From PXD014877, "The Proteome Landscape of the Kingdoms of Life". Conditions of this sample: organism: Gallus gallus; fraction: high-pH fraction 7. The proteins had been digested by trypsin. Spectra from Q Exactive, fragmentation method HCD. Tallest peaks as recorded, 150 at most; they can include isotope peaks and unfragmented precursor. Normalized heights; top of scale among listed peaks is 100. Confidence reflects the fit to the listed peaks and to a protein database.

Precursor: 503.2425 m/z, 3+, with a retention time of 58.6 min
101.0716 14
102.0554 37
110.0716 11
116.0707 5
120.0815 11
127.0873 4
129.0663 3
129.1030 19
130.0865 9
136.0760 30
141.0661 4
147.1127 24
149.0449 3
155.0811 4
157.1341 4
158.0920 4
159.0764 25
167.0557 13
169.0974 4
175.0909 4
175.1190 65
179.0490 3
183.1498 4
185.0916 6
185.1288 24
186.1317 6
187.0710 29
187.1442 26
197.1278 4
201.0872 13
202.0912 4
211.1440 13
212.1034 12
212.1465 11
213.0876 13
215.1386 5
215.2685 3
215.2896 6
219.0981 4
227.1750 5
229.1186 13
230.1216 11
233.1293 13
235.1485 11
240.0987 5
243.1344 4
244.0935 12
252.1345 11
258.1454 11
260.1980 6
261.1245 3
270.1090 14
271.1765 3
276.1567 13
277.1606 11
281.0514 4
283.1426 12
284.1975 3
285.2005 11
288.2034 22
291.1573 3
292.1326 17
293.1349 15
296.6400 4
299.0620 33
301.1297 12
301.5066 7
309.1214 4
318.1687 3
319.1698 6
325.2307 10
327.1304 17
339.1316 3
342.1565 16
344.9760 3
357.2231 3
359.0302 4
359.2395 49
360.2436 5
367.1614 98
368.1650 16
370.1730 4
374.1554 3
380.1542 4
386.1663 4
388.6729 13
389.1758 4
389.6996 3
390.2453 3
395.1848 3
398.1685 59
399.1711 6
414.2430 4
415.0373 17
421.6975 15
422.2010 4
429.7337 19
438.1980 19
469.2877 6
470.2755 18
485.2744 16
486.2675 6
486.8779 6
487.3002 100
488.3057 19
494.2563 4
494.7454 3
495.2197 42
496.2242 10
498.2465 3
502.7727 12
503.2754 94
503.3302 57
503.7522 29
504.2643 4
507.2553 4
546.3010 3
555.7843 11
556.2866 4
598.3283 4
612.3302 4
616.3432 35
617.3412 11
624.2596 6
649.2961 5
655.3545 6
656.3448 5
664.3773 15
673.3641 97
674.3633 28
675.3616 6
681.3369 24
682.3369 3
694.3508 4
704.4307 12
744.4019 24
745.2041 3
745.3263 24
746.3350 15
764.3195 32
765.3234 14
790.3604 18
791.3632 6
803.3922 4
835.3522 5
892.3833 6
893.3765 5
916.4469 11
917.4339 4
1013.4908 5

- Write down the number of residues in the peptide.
  The peptide has 15 residues.

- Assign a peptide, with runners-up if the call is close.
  {"DPNAPPGDAGEQAIR": 0.99}

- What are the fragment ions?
  487.30: y4, 367.16: PPGD internal, 673.36: y6, 175.12: y1, 398.17: b4, 359.24: y3, 495.22: b5, 102.06: imm. E, 616.34: y5, 764.32: b8, 187.07: DA internal, 674.36: y6 13C, 159.08: DA-CO internal, 744.40: y7, 185.13: AI internal, 288.20: y2, 438.20: PPGDA internal, 488.31: y4 13C, 470.28: y4-NH3, 327.13: b3, 368.17: PPGD internal 13C, 765.32: b8 13C, 270.11: PGD internal, 101.07: imm. Q, 213.09: b2, 283.14: PNA internal, 244.09: GDA internal, 212.10: PN internal, 555.78: y11++, 252.13: PPG internal, 916.45: y9, 617.34: y5 13C, 496.22: b5 13C, 185.09: a2, 892.38: b10, 675.36: y6 13C2, 186.13: AI internal 13C, 469.29: y4-H2O, 399.17: b4 13C, 655.35: y6-H2O, 835.35: b9, 649.30: b7, 656.34: y6-NH3, 360.24: y3 13C, 598.33: y5-H2O, 157.13: AI-CO internal, 155.08: PG internal, 309.12: b3-H2O, 556.29: y11++ 13C, 507.26: y10++, 370.17: a4, 158.09: y1-NH3, 169.10: AP internal, 127.09: PG-CO internal, 386.17: AGEQ internal, 380.15: b4-H2O, 271.18: y2-NH3, 129.07: AG internal, 498.25: y10-H2O++

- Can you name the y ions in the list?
  y1, y2, y3, y4, y5, y6, y7, y9, y10 and y11.

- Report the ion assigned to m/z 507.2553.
  The annotation at m/z 507.2553 is y10++, which stands for the last 10 residues (PGDAGEQAIR), charge 2+.